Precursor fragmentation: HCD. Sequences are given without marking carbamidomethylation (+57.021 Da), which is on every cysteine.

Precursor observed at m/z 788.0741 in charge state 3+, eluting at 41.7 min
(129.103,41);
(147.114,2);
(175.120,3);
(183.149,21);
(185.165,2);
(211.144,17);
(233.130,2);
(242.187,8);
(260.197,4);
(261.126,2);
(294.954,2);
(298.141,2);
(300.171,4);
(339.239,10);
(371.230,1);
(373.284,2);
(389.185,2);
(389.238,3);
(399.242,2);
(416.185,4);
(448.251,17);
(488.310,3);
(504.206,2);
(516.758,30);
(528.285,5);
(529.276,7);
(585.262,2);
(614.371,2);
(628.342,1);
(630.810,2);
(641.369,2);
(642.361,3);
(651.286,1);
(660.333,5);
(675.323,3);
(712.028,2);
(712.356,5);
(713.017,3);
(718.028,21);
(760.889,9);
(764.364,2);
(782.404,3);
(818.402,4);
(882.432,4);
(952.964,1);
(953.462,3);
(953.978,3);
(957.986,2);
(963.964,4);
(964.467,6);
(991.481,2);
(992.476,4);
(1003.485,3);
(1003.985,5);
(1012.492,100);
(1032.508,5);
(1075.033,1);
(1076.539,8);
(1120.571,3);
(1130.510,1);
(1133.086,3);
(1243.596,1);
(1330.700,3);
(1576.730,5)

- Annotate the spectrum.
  {"175.120": "y1 +R", "448.251": "y4 +ATT", "660.333": "y6 +PD", "1032.508": "y9 +SRE", "516.758": "y9++", "630.810": "y11++ +ID", "760.889": "y13++ +FI", "818.402": "y14++ +D", "882.432": "y15++ +Q", "963.964": "y16++ +Y", "1012.492": "y17++ +P", "1076.539": "y18++ +K", "718.028": "y18+++", "1133.086": "y19++ +L", "211.144": "b2 +PL", "339.239": "b3 +K", "1330.700": "b11", "957.986": "b16++", "1130.510": "y10-NH3", "1243.596": "y11-NH3", "1003.485": "y17-H2O++", "1003.985": "y17-NH3++", "183.149": "a2", "782.404": "precursor-NH3+++", "233.130": "int(PY-CO)", "242.187": "int(LK)", "261.126": "int(PY)", "389.185": "int(PYQ)", "504.206": "int(PYQD)", "764.364": "int(PYQDFI)", "964.467": "y16++ M+1"}

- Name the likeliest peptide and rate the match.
  PLKPYQDFIIDSREPDATTR - 99%